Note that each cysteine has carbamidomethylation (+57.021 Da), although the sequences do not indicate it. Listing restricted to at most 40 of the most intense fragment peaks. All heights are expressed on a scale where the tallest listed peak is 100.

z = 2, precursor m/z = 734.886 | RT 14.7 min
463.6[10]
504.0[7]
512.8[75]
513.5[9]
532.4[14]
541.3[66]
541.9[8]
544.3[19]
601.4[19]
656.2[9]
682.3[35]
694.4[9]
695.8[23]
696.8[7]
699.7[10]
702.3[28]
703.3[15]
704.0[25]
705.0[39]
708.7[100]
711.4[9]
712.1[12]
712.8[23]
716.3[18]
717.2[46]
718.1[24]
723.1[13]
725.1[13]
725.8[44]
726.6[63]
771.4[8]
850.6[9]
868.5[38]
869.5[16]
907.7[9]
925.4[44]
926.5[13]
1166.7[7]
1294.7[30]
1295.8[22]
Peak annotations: none made
Best hit: unidentified

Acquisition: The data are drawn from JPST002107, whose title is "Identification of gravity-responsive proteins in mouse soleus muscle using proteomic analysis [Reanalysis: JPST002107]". Taxonomy: Mus musculus. The digestion used trypsin. Instrument used: LTQ Orbitrap Elite. Fragmentation used: CID. Expect fragment mass errors of up to 0.5 m/z.